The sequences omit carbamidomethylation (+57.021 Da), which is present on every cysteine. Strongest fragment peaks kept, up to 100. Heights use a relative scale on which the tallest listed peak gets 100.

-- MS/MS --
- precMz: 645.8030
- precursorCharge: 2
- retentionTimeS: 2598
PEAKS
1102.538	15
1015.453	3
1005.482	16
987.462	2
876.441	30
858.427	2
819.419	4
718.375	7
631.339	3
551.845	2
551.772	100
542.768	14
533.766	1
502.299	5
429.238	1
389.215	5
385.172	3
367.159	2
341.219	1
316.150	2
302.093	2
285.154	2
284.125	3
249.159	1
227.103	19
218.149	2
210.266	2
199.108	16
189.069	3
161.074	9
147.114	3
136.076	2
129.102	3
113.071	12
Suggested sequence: GMPEGTSELGGQK (firm, 99%)
Modifications: none
Elemental formula: C52H87N15O21S
Theoretical neutral mass: 1289.5922 Da
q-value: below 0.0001
From protein: N-acetylglucosamine-6-phosphate deacetylase (BSQ49_02670, A0A3Q8CJT8)
Species: Liquorilactobacillus hordei
Precursor neutral mass: 1289.591 Da
Peak assignments: y1-H2O at 129.102, y1 at 147.114, a2 at 161.074, b2 at 189.069, internal-PE-CO at 199.108, internal-PE at 227.103, internal-PEG at 284.125, internal-PEGT at 385.172, y4 at 389.215, y5 at 502.299, y11-H2O++ at 542.768, y11++ at 551.772, y6 at 631.339, y7 at 718.375, y8 at 819.419, y9-H2O at 858.427, y9 at 876.441, y10-H2O at 987.462, y10 at 1005.482, y11 at 1102.538

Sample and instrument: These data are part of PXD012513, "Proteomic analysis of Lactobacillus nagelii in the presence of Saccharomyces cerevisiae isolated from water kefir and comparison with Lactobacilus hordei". Sample conditions: organism: Liquorilactobacillus hordei; strain: TMW 1.1822; material: whole culture cells; treatment: none (single culture); time: 10 hour; medium: water kefir medium. The digesting enzyme was trypsin. Spectra were recorded on Q Exactive HF using HCD fragmentation.